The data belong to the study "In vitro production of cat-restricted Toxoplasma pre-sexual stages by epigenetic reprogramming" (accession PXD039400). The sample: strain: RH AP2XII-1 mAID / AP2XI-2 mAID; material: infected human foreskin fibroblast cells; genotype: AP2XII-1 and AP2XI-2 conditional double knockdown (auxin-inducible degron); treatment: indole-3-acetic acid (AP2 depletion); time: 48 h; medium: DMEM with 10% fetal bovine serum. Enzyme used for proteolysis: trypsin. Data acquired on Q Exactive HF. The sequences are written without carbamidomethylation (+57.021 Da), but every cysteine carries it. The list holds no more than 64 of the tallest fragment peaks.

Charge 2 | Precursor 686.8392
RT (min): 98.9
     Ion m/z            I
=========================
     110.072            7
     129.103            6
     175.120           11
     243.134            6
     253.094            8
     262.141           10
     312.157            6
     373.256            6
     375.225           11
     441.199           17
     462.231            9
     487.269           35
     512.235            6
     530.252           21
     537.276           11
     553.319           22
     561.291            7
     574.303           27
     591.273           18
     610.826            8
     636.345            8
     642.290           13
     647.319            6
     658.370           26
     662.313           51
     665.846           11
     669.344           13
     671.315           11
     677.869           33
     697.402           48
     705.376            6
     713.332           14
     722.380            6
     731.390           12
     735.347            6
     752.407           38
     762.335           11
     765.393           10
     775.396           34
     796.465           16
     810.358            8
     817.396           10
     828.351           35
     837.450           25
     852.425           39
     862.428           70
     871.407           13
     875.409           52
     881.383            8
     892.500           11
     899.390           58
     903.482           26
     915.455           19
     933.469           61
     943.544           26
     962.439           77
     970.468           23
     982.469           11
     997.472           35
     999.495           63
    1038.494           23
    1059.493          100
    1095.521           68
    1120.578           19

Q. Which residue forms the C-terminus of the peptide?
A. Lysine, i.e. K.

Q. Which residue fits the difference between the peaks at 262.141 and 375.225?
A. The step is 113.084; leucine or isoleucine (L/I) has residue mass 113.084 and matches it.

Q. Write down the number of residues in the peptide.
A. A total of 12 residues.

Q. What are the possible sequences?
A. HDEFLADAVIDK
Confidence in the match: 90%

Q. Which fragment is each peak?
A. 110.072 [immonium H], 129.103 [y1-H2O], 253.094 [b2], 262.141 [y2], 375.225 [y3], 441.199 [b8-H2O^2+], 487.269 [y9-H2O^2+], 642.290 [b5], 713.332 [b6], 731.390 [y7], 828.351 [b7], 881.383 [b8-H2O], 899.390 [b8], 1120.578 [y10]
Likely also present: EGEPSWDSPWGK (2+), giving 574.303 [y5], 875.409 [y7], 962.439 [y8], 1059.493 [y9]